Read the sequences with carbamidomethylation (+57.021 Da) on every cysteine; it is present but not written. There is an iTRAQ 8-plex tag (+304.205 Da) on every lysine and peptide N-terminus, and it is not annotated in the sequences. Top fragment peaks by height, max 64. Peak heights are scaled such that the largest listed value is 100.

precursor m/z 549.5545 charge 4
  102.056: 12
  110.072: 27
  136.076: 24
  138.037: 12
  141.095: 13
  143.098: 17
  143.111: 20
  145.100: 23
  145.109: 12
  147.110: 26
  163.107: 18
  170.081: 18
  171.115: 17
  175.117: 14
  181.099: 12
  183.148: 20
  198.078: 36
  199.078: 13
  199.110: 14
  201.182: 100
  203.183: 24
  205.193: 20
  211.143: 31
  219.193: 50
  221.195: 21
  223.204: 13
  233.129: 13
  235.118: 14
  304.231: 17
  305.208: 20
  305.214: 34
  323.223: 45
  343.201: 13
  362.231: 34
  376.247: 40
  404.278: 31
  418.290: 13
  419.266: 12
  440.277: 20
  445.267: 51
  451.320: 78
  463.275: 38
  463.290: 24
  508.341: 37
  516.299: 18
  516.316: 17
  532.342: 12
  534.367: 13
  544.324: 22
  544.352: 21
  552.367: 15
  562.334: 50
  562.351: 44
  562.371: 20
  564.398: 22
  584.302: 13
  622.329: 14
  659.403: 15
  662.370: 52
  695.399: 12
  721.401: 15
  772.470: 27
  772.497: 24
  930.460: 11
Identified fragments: 451.320 is y1, 445.267 is b2-H2O, 562.351 is b3, 376.247 is b1, 463.275 is b2, 508.341 is y2, 305.214 is intact tag, 772.497 is b5, 659.403 is b4, 343.201 is internal IQT
Matches:
* ASVPLIQTPTSSNSGK - fairly confident, 90%
Molecular formula: C81[13C]14H163N25[15N]2O31
Monoisotopic mass: 2194.2419 Da
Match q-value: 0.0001
From protein: mannosyl-glycoprotein endo-beta-N-acetylglucosaminidase (Ahy_A07g031812, A0A445C513)
Organism: Arachis hypogaea

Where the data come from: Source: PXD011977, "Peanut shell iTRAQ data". The origin of the sample is Arachis hypogaea. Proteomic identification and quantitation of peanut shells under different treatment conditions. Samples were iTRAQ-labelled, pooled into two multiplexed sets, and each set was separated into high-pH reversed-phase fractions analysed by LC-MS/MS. Experimental condition: run type: fraction series; material: shell; extract: high-pH reversed-phase peptide fraction; itraq channels: mixed treatment conditions. The peptides come from proteins digested with trypsin. Instrument for these spectra: TripleTOF 5600.